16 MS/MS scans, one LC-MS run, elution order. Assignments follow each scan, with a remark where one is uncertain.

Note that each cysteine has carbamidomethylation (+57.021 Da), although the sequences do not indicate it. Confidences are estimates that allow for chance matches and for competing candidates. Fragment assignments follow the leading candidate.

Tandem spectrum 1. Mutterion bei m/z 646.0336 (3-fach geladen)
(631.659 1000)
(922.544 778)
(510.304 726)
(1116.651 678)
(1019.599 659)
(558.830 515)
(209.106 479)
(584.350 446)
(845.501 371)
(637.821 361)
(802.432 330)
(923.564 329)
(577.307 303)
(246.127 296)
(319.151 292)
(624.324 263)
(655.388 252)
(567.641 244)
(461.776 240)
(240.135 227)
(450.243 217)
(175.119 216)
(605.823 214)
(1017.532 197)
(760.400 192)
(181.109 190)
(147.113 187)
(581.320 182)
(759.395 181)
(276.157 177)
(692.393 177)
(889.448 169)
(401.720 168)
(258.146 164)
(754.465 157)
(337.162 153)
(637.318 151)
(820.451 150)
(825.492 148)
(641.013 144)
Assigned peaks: 175.119: y1, 584.350: y5, 655.388: y6, 754.465: y7, 825.492: y8, 922.544: y9, 461.776: y9++, 1019.599: y10, 510.304: y10++, 1116.651: y11, 558.830: y11++, 209.106: b2, 337.162: b3, 450.243: b4, 692.393: b7, 820.451: b8, 319.151: b3-H2O, 802.432: b8-H2O, 401.720: b8-H2O++, 181.109: a2
Best hit: HAQIGGKQPPPAVAPKPSR - 99%
Modifications: none
Neutral mass: 1935.079 Da
Order not shown by the fragments: H1-A2, G5-K7, P15-S18

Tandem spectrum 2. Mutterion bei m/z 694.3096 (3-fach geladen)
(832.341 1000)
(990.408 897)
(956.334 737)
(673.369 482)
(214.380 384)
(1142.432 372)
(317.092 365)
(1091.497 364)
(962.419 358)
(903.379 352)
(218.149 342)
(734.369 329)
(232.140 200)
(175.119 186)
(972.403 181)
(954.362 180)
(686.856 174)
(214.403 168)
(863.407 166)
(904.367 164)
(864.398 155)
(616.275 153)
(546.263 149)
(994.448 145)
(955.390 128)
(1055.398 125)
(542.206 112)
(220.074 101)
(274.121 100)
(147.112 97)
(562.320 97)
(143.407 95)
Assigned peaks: 147.112: y1, 218.149: y2, 562.320: y5, 734.369: y7, 863.407: y8, 994.448: y9, 1091.497: y10, 832.341: b7, 903.379: b8, 990.408: b9, 972.403: b9-H2O, 962.419: a9
Best hit: [+42.0106]-SSRDQTDASPMEGDKTDAK - 99%
Modifications: acetylation on the N-terminus
Neutral mass: 2079.907 Da
Order not shown by the fragments: S1-D7, G13-D14, K15-D17

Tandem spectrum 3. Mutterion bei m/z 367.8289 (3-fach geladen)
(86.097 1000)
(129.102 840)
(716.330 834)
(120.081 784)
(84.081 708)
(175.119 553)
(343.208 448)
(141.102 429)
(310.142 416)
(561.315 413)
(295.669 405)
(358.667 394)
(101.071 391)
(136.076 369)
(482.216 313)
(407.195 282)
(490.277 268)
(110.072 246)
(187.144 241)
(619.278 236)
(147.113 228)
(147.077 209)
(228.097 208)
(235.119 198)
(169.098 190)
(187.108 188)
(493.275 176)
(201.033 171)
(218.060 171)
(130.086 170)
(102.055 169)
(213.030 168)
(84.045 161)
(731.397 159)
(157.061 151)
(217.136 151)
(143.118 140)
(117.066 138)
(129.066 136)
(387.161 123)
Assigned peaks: 175.119: y1, 482.216: y3, 619.278: y4, 310.142: y4++, 716.330: y5, 358.667: y5++, 407.195: y6++, 218.060: b2, 110.072: imm(H), 120.081: imm(F)
Best hit: GCAPPHFCR - 99%
Modifications: only the fixed ones
Neutral mass: 1100.465 Da
Order not shown by the fragments: G1-C2, F7-C8

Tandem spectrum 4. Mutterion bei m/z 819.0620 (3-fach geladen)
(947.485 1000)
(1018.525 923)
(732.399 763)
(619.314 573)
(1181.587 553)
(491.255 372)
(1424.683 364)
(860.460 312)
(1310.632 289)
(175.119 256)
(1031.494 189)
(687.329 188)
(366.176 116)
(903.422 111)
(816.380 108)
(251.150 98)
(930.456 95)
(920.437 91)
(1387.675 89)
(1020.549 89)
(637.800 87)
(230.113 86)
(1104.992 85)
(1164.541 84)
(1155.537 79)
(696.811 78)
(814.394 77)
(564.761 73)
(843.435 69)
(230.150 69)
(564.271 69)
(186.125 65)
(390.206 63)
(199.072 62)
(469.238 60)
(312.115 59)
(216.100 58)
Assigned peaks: 175.119: y1, 390.206: y3, 491.255: y4, 619.314: y5, 732.399: y6, 860.460: y7, 947.485: y8, 1018.525: y9, 1181.587: y10, 1310.632: y11, 1424.683: y12, 230.150: b2, 687.329: b6, 816.380: b7, 1031.494: b9, 637.800: b11++, 843.435: y7-NH3, 930.456: y8-NH3, 1104.992: y19-NH3++, 1155.537: y20-NH3++, 469.238: b4-H2O, 564.271: b10-H2O++, 564.761: b10-NH3++, 216.100: int. SQ, 230.113: int. TQ
Best hit: KTQEAEESKNEYASQLQTTNR - 99%
Modifications: none
Neutral mass: 2454.164 Da
Order not shown by the fragments: K1-T2, Q3-E6, S8-K9, T19-N20

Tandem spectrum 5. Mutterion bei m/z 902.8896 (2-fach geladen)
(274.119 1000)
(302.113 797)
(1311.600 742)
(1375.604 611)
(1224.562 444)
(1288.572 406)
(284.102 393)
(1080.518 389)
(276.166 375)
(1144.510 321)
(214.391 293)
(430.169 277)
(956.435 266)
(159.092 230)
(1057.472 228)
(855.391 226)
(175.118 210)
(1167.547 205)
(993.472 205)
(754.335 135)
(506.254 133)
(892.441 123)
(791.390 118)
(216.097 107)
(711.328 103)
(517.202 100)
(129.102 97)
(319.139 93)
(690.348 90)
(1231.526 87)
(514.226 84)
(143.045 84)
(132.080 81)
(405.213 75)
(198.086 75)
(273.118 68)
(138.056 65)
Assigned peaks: 175.118: y1, 276.166: y2, 405.213: y3, 506.254: y4, 754.335: y6, 855.391: y7, 956.435: y8, 1057.472: y9, 1144.510: y10, 1231.526: y11, 1288.572: y12, 1375.604: y13, 302.113: b2, 430.169: b3, 517.202: b4, 791.390: y7-CH4SO, 1080.518: y10-CH4SO, 1167.547: y11-CH4SO, 1224.562: y12-CH4SO, 1311.600: y13-CH4SO, 284.102: b2-H2O, 274.119: a2, 198.086: int. QS-H2O, 216.097: int. QS, 273.118: int. QSG, 159.092: imm(W)
Best hit: DWQSGSSTTTTM[+15.9949]TETR - 99%
Modifications: oxidation on M12
Neutral mass: 1803.765 Da
Order not shown by the fragments: D1-W2, T11-M12

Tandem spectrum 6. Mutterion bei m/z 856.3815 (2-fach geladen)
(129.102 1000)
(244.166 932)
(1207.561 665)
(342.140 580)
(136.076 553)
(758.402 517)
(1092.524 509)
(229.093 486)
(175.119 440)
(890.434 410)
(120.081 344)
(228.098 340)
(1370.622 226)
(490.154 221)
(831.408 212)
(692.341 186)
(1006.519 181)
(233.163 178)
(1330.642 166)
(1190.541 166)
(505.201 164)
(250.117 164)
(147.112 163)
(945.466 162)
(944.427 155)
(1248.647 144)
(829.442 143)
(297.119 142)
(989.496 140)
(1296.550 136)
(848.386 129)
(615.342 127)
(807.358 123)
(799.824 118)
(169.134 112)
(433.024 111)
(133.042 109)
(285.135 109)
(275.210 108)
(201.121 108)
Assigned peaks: 147.112: y1, 244.166: y2, 615.342: y5, 831.408: y7, 945.466: y8, 1092.524: y9, 1207.561: y10, 1370.622: y11, 228.098: b2, 342.140: b3, 505.201: b4, 129.102: y1-H2O, 1190.541: y10-NH3, 229.093: int. NN, 120.081: imm(F), 136.076: imm(Y)
Best hit: [+42.0106]-ANNYDFNSEENKPK - 99%
Modifications: acetylation on the N-terminus
Neutral mass: 1710.748 Da
Order not shown by the fragments: A1-N2, S8-E9, E10-K12

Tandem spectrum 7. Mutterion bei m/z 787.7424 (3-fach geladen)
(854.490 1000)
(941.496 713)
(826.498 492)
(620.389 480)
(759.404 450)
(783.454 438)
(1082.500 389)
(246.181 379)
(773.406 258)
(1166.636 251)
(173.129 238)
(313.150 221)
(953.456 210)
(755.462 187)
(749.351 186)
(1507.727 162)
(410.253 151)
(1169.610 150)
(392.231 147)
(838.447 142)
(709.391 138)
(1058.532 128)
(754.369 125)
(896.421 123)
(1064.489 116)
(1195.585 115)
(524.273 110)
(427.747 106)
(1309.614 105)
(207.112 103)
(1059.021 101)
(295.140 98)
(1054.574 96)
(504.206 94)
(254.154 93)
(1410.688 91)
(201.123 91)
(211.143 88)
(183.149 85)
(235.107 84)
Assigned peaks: 246.181: y2, 524.273: y4, 709.391: y6, 953.456: y8, 1082.500: y9, 1195.585: y10, 1309.614: y11, 1410.688: y12, 1507.727: y13, 754.369: y13++, 410.253: b4, 254.154: b5++, 620.389: b6, 783.454: b7, 392.231: b7++, 854.490: b8, 427.747: b8++, 1166.636: b11, 1058.532: b19++, 1064.489: y9-H2O, 755.462: a7, 826.498: a8, 183.149: int. PL-CO, 207.112: int. YA-CO, 211.143: int. PL, 235.107: int. YA, 295.140: int. PTN-H2O, 313.150: int. PTN
Best hit: GRPVPLYAPTNIEDEGKYDVK - 99%
Modifications: none
Neutral mass: 2360.205 Da
Order not shown by the fragments: G1-V4, D14-E15, G16-K17, Y18-D19, V20-K21

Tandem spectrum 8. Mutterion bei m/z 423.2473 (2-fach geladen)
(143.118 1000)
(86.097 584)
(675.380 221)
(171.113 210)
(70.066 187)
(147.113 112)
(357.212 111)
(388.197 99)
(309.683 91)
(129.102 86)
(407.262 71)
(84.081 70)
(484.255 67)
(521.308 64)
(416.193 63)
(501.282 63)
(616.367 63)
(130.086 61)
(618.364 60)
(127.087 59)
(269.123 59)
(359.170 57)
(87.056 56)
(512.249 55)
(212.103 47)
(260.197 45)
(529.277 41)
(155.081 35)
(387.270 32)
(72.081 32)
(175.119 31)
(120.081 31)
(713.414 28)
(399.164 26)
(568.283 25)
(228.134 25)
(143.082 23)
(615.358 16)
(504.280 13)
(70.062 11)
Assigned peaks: 147.113: y1, 260.197: y2, 407.262: y3, 521.308: y4, 618.364: y5, 309.683: y5++, 675.380: y6, 171.113: b2, 228.134: b3, 129.102: y1-H2O, 130.086: y1-NH3, 504.280: y4-NH3, 568.283: b6-H2O, 143.118: a2, 127.087: int. GP-CO, 155.081: int. GP, 212.103: int. PN, 269.123: int. GPN, 359.170: int. PNF, 416.193: int. GPNF, 70.066: imm(P), 84.081: imm(K-NH3), 86.097: imm(L/I), 87.056: imm(N), 120.081: imm(F)
Best hit: GLGPNFLK - 99%
Modifications: none
Neutral mass: 844.480 Da
Order not shown by the fragments: G1-L2

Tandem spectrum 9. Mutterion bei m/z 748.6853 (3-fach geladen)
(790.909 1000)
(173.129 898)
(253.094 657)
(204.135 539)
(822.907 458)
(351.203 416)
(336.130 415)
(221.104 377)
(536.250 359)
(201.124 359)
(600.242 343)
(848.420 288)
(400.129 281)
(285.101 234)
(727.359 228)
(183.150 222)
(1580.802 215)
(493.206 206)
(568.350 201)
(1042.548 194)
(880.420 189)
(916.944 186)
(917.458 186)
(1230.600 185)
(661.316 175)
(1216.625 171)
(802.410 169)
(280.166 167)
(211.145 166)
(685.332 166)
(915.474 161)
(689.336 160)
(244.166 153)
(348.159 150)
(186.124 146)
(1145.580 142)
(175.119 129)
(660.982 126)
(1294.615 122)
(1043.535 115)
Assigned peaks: 204.135: y2, 351.203: y3, 685.332: y6, 1042.548: y9, 822.907: y14++, 880.420: y15++, 201.124: b2, 348.159: b3, 600.242: b5, 186.124: y2-H2O, 1580.802: y14-CH4SO, 790.909: y14-CH4SO++, 848.420: y15-CH4SO++, 536.250: b5-CH4SO, 173.129: a2, 727.359: precursor-CH4SO+++, 400.129: int. M[+15.9949]HD
Best hit: SIM[+15.9949]HDPM[+15.9949]AMRPFLGYNFGK - 50%; SIM[+15.9949]HDPMAM[+15.9949]RPFLGYNFGK - 40%
Same sequence; the site is what is uncertain.
Neutral mass: 2243.034 Da

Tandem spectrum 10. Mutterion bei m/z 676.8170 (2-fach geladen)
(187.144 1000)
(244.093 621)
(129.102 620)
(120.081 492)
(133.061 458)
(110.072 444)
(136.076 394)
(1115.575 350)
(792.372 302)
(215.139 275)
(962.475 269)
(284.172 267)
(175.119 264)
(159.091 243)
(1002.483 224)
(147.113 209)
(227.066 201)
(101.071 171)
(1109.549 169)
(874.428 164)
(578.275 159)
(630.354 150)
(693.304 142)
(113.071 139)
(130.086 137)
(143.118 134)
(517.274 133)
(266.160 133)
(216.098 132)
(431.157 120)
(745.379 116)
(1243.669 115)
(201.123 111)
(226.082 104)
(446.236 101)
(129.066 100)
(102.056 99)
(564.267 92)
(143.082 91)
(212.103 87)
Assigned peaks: 147.113: y1, 284.172: y2, 578.275: y4, 693.304: y5, 792.372: y6, 962.475: y8, 1109.549: y9, 244.093: b2, 129.102: y1-H2O, 130.086: y1-NH3, 266.160: y2-H2O, 226.082: b2-H2O, 227.066: b2-NH3, 431.157: b4-NH3, 216.098: a2, 101.071: imm(Q), 110.072: imm(H), 120.081: imm(F), 136.076: imm(Y)
Best hit: DQFGIVDYMHK - 99%
Modifications: none
Neutral mass: 1351.619 Da
Order not shown by the fragments: D1-Q2, G4-I5, Y8-M9

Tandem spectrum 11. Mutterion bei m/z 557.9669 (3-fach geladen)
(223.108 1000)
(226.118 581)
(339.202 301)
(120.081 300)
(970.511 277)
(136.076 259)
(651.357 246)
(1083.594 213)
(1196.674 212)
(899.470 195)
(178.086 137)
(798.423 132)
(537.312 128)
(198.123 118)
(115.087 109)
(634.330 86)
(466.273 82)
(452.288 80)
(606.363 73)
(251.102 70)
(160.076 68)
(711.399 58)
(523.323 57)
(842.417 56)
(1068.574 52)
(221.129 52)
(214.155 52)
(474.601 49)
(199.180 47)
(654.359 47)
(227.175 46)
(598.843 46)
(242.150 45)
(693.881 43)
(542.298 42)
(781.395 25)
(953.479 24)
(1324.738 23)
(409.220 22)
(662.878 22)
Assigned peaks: 466.273: y3, 537.312: y4, 651.357: y5, 798.423: y6, 899.470: y7, 970.511: y8, 1083.594: y9, 542.298: y9++, 1196.674: y10, 598.843: y10++, 1324.738: y11, 662.878: y11++, 711.399: y12++, 474.601: y12+++, 251.102: b2, 634.330: y5-NH3, 781.395: y6-NH3, 953.479: y8-NH3, 654.359: y11-NH3++, 223.108: a2, 198.123: int. PQ-CO, 199.180: int. LL-CO, 214.155: int. QL-CO, 226.118: int. PQ, 227.175: int. LL, 242.150: int. QL, 339.202: int. PQL, 452.288: int. PQLL, 523.323: int. PQLLA, 120.081: imm(F), 136.076: imm(Y)
Best hit: SYPQLLATFNAYRK - 99%
Modifications: none
Neutral mass: 1670.879 Da
Order not shown by the fragments: S1-Y2, Y12-K14

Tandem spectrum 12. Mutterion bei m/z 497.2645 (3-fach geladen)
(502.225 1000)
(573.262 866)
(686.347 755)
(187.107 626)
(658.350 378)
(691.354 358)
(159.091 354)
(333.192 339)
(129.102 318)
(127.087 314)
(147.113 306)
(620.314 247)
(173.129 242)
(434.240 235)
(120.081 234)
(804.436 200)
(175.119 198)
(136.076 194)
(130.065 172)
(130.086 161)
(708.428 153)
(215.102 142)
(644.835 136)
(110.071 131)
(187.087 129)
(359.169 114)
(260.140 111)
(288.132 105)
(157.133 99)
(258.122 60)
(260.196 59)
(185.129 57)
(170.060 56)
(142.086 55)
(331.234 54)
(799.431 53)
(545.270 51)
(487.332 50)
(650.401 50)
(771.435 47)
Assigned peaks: 147.113: y1, 333.192: y2, 434.240: y3, 620.314: y4, 691.354: y5, 804.436: y6, 502.225: b4, 573.262: b5, 686.347: b6, 799.431: b7, 129.102: y1-H2O, 130.086: y1-NH3, 545.270: a5, 658.350: a6, 771.435: a7, 157.133: int. AI-CO, 185.129: int. AI, 258.122: int. AW, 260.140: int. WT-CO, 288.132: int. WT, 359.169: int. AWT, 159.091: imm(W)
Best hit: RTEDAIIAWTWK - 99%
Modifications: none
Neutral mass: 1488.772 Da
Order not shown by the fragments: R1-D4

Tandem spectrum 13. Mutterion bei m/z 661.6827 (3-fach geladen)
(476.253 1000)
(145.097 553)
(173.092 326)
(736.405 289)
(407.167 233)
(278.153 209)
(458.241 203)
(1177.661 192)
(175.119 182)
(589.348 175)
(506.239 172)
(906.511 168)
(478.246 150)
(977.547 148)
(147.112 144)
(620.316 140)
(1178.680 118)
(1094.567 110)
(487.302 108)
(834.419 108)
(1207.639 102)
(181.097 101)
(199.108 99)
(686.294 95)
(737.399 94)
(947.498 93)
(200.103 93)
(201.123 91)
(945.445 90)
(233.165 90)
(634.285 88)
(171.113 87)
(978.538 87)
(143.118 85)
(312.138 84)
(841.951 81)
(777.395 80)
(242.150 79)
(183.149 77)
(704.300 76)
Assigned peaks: 147.112: y1, 278.153: y2, 476.253: y4, 736.405: y6, 906.511: y8, 977.547: y9, 1177.661: y11, 841.951: y16++, 173.092: b2, 181.097: y3-H2O++, 458.241: y4-H2O, 145.097: a2, 143.118: int. GI-CO, 171.113: int. GI, 199.108: int. PT, 200.103: int. AQ, 201.123: int. SI, 242.150: int. IAG, 407.167: int. PGDH, 506.239: int. PGDHV
Best hit: TAQPGDHVSIAGIFLPTMK - 99%
Modifications: none
Neutral mass: 1982.026 Da
Order not shown by the fragments: T1-A2, P4-V8, S9-I10, G12-I13, F14-L15, P16-T17

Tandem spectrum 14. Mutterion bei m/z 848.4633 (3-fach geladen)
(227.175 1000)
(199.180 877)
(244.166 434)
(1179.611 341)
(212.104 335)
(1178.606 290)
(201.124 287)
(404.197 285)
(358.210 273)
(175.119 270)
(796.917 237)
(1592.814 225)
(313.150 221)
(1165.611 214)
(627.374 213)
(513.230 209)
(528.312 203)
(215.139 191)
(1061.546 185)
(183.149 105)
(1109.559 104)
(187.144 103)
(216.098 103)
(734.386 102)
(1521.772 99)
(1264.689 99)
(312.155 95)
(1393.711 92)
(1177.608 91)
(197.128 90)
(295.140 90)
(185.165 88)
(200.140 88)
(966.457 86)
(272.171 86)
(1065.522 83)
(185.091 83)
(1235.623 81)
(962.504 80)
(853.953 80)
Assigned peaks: 244.166: y2, 358.210: y3, 528.312: y5, 627.374: y6, 1165.611: y10, 1264.689: y11, 1393.711: y12, 1521.772: y13, 1592.814: y14, 796.917: y14++, 1109.559: y20++, 227.175: b2, 199.180: a2, 197.128: int. VP, 212.104: int. PN, 216.098: int. NT, 295.140: int. PNT-H2O, 313.150: int. PNT, 513.230: int. PNTEA
Best hit: LLVPNTEAIAQEVCQHIVGINPK - 99%
Modifications: only the fixed ones
Neutral mass: 2542.368 Da
Order not shown by the fragments: P4-I9, C14-I17, G19-I20, P22-K23

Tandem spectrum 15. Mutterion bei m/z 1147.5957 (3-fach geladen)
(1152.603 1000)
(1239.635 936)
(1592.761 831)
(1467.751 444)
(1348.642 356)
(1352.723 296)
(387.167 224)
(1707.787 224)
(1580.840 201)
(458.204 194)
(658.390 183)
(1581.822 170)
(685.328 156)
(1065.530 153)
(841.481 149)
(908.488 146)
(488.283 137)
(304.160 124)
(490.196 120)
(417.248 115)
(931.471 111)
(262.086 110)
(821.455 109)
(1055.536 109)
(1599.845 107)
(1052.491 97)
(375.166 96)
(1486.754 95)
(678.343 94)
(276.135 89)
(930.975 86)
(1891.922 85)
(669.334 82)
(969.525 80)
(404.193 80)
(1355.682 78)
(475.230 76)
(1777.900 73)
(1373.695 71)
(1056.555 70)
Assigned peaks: 304.160: y2, 417.248: y3, 488.283: y4, 658.390: y6, 821.455: y7, 908.488: y8, 1055.536: y9, 1152.603: y10, 1239.635: y11, 1352.723: y12, 1467.751: y13, 1580.840: y14, 841.481: b8, 969.525: b10, 1056.555: b11, 1373.695: b14, 1486.754: b15, 1599.845: b16, 930.975: b18++, 1355.682: b14-H2O, 678.343: b14-H2O++, 1581.822: b16-H2O, 262.086: int. NM[+15.9949], 490.196: int. NM[+15.9949]LD, 931.471: b18++ iso1
Best hit: LINTGDKVGASESTLLNM[+15.9949]LDISPFSYGLAIER - 99%
Modifications: oxidation on M18
Neutral mass: 3439.765 Da
Order not shown by the fragments: L1-V8, G9-A10, E12-T14, N17-M18, G27-L28, E31-R32
Likely also present: QFQALDPFPADLSTMESLER (2+, m/z 1148.06): 276.135: b2, 404.193: b3, 475.230: b4, 1065.530: y9, 1348.642: y12, 1592.761: y14, 1707.787: y15, 1891.922: y17

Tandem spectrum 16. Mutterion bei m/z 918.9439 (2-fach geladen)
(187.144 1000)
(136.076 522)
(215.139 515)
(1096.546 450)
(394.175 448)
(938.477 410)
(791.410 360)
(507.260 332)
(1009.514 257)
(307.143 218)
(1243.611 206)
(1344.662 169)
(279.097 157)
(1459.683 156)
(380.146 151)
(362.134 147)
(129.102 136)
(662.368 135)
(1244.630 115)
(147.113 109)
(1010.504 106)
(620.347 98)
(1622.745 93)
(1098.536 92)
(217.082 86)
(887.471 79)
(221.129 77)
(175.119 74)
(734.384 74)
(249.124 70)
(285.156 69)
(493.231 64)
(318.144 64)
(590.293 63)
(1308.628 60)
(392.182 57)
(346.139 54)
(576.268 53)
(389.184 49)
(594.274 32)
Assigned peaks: 147.113: y1, 307.143: y2, 394.175: y3, 507.260: y4, 620.347: y5, 734.384: y6, 791.410: y7, 938.477: y8, 1009.514: y9, 1096.546: y10, 1243.611: y11, 1344.662: y12, 1459.683: y13, 1622.745: y14, 215.139: b2, 493.231: b4, 594.274: b5, 129.102: y1-H2O, 576.268: b5-H2O, 187.144: a2, 217.082: int. DT, 221.129: int. TF-CO, 249.124: int. TF, 279.097: int. YD, 285.156: int. GNI, 362.134: int. YDT-H2O, 380.146: int. YDT, 392.182: int. LYD, 136.076: imm(Y)
Best hit: TLYDTFSAFGNILSCK - 99%
Modifications: only the fixed ones
Neutral mass: 1835.873 Da
Order not shown by the fragments: T1-L2

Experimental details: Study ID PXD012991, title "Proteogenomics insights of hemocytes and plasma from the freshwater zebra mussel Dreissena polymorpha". The sample was obtained from Dreissena polymorpha. Protease used: trypsin. Recorded on Q Exactive.